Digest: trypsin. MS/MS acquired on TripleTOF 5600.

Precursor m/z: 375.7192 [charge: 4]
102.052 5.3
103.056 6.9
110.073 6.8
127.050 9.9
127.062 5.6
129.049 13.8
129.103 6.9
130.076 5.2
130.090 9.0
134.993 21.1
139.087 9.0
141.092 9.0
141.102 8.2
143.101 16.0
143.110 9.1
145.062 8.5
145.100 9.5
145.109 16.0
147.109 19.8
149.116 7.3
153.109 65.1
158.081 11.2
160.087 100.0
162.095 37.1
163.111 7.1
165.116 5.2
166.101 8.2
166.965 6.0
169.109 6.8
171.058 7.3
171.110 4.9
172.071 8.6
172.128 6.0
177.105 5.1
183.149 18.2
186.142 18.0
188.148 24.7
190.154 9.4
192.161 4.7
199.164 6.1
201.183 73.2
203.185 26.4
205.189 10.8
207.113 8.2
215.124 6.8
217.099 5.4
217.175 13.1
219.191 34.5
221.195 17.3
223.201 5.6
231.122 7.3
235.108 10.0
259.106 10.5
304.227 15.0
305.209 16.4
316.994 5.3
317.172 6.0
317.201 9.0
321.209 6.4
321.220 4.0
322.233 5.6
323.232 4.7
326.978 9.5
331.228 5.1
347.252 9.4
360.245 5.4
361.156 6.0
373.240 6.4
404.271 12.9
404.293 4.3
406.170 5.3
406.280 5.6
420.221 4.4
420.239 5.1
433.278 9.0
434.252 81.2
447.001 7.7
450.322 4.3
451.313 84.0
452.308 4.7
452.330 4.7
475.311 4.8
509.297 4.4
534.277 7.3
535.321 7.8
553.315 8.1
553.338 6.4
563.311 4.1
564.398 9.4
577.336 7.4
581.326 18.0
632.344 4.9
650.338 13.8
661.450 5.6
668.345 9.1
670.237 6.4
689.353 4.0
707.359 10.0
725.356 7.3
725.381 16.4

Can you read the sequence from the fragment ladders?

Charge 4+ and m/z 375.7192 put the neutral mass of the precursor at 1498.848 Da.

With water plus a proton (19.018) as the starting point, the y ladder from the C-terminus reads:
y1 451.313: +432.295 = K(+304.21)
y2 564.398: +113.085 = L/I
y3 661.450: +97.052 = P
From the final y ion to the full peptide (MH+): 838.40 = a gap, not read here

b ladder (N-terminus first), start = proton (1.007):
b1 434.252: +433.245 = E with the terminal +304.21
b2 581.326: +147.074 = F
b3 668.345: +87.019 = S
b4 725.381: +57.036 = G

The complement of y 661.450 lies 114.03 from b 725.381: N

The peptide [+304.2054]-EFSGNPIK[+304.2054] is the match, with a theoretical mass of 1498.861 Da. The ladders do not distinguish L from I.

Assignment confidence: 99%
Peak annotations:
* 305.21 = whole tag
* 331.23 = y(3)++
* 406.17 = FSGN internal
* 434.25 = b(1)
* 451.31 = y(1)
* 553.32 = a(2)
* 563.31 = b(2)-H2O
* 564.40 = y(2)
* 581.33 = b(2)
* 650.34 = b(3)-H2O
* 661.45 = y(3)
* 668.35 = b(3)
* 707.36 = b(4)-H2O
* 725.38 = b(4)